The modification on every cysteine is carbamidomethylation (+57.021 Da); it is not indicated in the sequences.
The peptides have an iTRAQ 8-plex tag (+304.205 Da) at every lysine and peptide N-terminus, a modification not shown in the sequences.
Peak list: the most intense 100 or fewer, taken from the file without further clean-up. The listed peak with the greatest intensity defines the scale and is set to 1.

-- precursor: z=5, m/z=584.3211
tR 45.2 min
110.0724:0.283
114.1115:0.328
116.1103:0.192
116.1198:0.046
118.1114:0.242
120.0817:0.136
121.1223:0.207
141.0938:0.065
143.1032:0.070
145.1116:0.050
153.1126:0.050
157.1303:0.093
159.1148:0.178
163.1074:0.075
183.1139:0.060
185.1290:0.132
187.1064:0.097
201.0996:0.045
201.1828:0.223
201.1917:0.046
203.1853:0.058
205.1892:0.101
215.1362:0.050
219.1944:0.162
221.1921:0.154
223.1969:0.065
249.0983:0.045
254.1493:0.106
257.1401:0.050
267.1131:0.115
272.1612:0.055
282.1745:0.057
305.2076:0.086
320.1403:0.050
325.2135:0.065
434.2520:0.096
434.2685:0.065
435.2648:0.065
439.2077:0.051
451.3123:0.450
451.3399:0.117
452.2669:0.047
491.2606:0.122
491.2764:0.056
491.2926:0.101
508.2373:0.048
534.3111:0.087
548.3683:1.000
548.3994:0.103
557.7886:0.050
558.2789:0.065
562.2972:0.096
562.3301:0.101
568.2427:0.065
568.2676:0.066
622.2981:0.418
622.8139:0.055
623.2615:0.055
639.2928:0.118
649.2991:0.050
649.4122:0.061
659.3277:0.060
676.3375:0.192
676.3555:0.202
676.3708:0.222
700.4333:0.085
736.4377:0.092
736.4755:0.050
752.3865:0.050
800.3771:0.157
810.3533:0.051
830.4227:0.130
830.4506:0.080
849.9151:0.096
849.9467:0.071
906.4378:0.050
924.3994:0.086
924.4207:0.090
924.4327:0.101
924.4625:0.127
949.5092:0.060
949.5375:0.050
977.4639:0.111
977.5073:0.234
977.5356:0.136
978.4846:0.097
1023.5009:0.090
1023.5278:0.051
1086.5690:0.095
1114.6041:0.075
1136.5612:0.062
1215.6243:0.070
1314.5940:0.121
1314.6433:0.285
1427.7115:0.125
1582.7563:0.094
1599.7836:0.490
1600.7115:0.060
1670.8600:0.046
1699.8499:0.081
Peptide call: EGANPGFHEAIGDVLALSVSTPK
Certainty: 99%
Mods: only the fixed ones
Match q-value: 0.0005
From protein: Angiotensin-converting enzyme (ACE, A0ABI7Z7Y4)
Order not shown by the fragments: A3-N4, P5-G6, G12-D13, L15-V19
Explained peaks: imm H = 110.0724, reporter = 114.1115, reporter = 116.1103, reporter = 116.1198, reporter = 118.1114, reporter = 121.1223, int AI = 185.1290, int SV = 187.1064, cleaved tag = 305.2076, y3(2+) = 325.2135, b1 = 434.2520, int PGFH = 439.2077, y1 = 451.3123, b2 = 491.2764, a3 = 534.3111, y2 = 548.3683, b8(2+) = 557.7886, b9(2+) = 622.2981, b10-17(2+) = 649.2991, y3 = 649.4122, b4-17 = 659.3277, b4 = 676.3555, y4 = 736.4377, b13(2+) = 800.3771, b6 = 830.4227, b14(2+) = 849.9151, b7 = 977.5073, b10 = 1314.6433, b11 = 1427.7115, b13-17 = 1582.7563, b13 = 1599.7836

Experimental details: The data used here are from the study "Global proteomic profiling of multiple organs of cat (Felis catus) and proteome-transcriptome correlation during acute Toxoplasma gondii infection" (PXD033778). Source species: Felis catus. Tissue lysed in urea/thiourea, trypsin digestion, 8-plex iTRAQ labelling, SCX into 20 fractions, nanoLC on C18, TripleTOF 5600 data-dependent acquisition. Experimental condition: time: 7 days post-infection. Protein cleavage by trypsin. The instrument used was TripleTOF 5600.